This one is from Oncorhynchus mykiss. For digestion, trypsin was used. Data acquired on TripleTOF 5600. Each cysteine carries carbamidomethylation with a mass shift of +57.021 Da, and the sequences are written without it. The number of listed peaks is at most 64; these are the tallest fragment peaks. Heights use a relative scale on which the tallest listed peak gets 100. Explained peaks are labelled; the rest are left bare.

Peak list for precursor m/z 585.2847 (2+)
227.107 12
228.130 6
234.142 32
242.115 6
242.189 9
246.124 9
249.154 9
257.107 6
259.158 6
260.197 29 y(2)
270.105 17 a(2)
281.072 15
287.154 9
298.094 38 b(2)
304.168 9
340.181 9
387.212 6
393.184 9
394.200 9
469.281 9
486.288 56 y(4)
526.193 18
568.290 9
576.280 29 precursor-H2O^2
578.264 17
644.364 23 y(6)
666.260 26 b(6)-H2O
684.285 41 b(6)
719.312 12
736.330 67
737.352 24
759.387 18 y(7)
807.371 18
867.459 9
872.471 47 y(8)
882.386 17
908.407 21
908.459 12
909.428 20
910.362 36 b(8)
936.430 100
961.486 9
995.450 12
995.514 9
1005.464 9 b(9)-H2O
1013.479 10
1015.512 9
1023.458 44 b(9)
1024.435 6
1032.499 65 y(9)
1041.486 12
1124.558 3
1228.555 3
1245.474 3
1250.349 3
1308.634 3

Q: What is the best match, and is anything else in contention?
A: HCLDGTPELK (99%)

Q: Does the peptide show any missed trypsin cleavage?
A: Missed cleavages: none.

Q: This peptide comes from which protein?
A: Glutathione S-transferase omega (GSTO1, C1BFM5), residues 190 to 199.

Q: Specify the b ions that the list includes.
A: b2, b6, b8 and b9.

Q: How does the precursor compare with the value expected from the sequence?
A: Using the theoretical m/z of 585.2846, one obtains an error of +0.2 ppm.